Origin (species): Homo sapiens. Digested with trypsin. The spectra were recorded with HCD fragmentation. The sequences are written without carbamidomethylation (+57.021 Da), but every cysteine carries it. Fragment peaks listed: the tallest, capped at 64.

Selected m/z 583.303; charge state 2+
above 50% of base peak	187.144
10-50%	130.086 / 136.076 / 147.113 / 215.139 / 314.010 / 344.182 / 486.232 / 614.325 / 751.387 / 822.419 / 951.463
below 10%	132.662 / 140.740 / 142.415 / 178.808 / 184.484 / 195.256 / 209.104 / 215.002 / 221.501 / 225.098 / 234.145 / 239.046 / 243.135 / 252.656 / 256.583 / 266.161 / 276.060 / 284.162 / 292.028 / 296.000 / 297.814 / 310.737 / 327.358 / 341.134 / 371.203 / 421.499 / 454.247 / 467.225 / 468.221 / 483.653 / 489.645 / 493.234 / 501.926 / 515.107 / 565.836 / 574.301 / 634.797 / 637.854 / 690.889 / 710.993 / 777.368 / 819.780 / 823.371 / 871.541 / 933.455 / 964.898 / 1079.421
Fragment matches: 147.113 [y1 +K]; 371.203 [y3 +SH]; 486.232 [y4 +D]; 614.325 [y5 +K]; 751.387 [y6 +H]; 822.419 [y7 +A]; 951.463 [y8 +E]; 215.139 [b2 +TL]; 344.182 [b3 +E]; 130.086 [y1-NH3]; 266.161 [y2-H2O]; 468.221 [y4-H2O]; 933.455 [y8-H2O]; 187.144 [a2]; 574.301 [precursor-H2O++]; 209.104 [internal-AH]; 225.098 [internal-SH]; 243.135 [internal-LE]
Sequence: TLEAHKDSHK
Match probability: 0.99
Modified residues: none
Formula: C49H80N16O17
Theoretical neutral mass: 1164.5887 Da
Intensity explained: 57%
Precursor neutral mass: 1164.591 Da
Order not fixed by the main ion series: T1-L2, S8-H9